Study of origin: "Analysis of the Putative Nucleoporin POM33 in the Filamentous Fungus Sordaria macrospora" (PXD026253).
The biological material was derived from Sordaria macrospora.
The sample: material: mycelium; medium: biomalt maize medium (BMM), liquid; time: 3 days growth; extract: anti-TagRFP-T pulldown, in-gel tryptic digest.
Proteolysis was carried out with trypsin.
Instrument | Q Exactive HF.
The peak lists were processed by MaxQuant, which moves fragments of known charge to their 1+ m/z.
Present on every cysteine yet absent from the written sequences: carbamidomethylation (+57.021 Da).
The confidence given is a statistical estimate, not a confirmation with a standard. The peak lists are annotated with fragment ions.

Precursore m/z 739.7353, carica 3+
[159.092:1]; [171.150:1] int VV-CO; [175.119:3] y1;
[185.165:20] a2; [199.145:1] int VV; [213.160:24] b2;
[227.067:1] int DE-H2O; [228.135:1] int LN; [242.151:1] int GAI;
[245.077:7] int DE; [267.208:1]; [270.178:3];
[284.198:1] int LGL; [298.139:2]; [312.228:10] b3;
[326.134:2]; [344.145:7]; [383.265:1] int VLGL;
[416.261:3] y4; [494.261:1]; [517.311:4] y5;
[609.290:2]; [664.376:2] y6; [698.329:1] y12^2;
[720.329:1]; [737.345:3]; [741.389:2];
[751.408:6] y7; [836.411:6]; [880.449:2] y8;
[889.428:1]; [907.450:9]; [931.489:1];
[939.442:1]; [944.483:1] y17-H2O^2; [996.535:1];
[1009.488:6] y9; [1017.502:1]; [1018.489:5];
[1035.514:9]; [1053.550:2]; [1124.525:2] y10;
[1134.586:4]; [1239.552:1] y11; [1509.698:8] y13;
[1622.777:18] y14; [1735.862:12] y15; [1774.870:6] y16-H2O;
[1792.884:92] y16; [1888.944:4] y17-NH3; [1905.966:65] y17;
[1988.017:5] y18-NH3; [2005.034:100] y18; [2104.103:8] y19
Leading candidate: IVVLGLLNRDDEESFTGAIR (confidence 0.99)
Modifications: none
Explained intensity: 87%
Cleavages seen: 17 of 19
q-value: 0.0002
Taxon: Sordaria macrospora
Order taken from the database: G17-I19